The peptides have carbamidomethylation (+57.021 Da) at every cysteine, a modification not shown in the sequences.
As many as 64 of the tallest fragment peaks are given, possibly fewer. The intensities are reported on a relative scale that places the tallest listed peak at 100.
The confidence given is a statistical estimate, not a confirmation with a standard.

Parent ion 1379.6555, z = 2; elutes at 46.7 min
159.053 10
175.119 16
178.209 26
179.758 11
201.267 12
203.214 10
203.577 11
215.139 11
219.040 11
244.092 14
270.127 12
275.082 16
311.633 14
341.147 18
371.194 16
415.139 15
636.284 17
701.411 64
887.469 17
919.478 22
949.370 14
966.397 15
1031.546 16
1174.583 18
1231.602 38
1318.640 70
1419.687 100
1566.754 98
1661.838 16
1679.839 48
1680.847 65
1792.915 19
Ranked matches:
* YLNCSAQEILFTSGGTEADNWILR: probable
Elemental formula: C121H184N32O40S | Monoisotopic mass: 2757.3068 Da | Error: -3.8 ppm | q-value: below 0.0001 | Protein: cysteine desulfurase (Fjoh_2511, A5FGX3) | Measured neutral mass: 2757.296 Da
Interpreted peaks: 175.119 = y1, 275.082 = int(NC), 371.194 = int(QEI), 701.411 = y5, 887.469 = y7, 949.370 = b8-NH3, 966.397 = b8, 1174.583 = y10, 1231.602 = y11, 1318.640 = y12, 1419.687 = y13, 1566.754 = y14, 1661.838 = y15-H2O, 1679.839 = y15, 1680.847 = y15+i, 1792.915 = y16

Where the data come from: The specimen is from Flavobacterium johnsoniae UW101. Sample details: strain: UW101; extract: SDS-PAGE gel bands, trypsin digest. The proteins underwent trypsin digestion. Instrument: Orbitrap Fusion Lumos.